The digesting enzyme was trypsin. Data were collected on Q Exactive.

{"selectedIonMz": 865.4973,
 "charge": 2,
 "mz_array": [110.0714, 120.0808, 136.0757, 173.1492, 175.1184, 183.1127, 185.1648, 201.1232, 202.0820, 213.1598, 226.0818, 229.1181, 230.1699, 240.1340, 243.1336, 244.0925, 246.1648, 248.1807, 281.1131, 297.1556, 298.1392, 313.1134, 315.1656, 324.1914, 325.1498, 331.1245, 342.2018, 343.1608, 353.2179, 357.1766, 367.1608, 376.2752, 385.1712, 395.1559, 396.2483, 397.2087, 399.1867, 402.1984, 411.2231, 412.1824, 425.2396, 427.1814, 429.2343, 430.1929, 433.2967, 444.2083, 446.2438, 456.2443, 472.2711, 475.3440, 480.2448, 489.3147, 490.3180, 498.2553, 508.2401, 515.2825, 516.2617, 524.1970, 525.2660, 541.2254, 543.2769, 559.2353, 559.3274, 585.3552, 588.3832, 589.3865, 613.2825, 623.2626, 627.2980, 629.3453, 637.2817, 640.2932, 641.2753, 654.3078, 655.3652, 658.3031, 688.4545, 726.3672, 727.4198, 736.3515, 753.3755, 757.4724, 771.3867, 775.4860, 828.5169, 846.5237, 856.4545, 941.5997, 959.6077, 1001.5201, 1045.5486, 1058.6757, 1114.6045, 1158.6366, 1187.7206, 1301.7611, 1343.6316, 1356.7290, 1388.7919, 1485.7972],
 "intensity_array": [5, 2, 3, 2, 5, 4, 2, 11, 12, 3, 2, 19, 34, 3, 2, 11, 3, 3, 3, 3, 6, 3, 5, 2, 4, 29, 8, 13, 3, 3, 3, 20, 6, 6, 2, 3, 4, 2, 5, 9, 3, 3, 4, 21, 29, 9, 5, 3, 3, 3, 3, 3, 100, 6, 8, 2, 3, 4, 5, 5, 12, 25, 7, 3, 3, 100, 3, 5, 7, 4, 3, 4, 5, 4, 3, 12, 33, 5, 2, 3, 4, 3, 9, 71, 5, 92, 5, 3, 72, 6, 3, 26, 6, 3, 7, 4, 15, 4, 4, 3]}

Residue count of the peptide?
Number of residues: 15.

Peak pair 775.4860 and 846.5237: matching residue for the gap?
Gap 71.0377: alanine (A), residue mass 71.0371.

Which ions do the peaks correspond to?
185.1648 int(VI-CO) | 201.1232 a2 | 202.0820 int(SN) | 213.1598 int(VI) | 226.0818 int(NE-H2O) | 229.1181 b2 | 230.1699 cleaved tag | 244.0925 int(NE) | 297.1556 int(ISN-H2O) | 313.1134 int(SNE-H2O) | 315.1656 int(ISN) | 324.1914 b3-H2O | 325.1498 int(NEV-H2O) | 331.1245 int(SNE) | 342.2018 b3 | 343.1608 int(NEV) | 376.2752 y1 | 411.2231 b4-H2O | 429.2343 b4 | 430.1929 int(DISN) | 433.2967 y2 | 444.2083 int(ISNE) | 456.2443 int(NEVI) | 490.3180 y3 | 515.2825 a5 | 525.2660 b5-H2O | 543.2769 b5 | 585.3552 y10-H2O 2+ | 589.3865 y4 | 654.3078 b6-H2O | 688.4545 y5 | 753.3755 b7-H2O | 757.4724 y6-H2O | 771.3867 b7 | 775.4860 y6 | 828.5169 y7-H2O | 846.5237 y7 | 941.5997 y8-H2O | 959.6077 y8 | 1058.6757 y9 | 1187.7206 y10 | 1301.7611 y11 | 1388.7919 y12

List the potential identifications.
IDISNEVIASVVGGK[TMT6plex] (99%)

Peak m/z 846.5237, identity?
What appears at m/z 846.5237 is y7, namely the last 7 residues (ASVVGGK), charge 1+.

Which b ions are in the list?
b2, b3, b4, b5 and b7.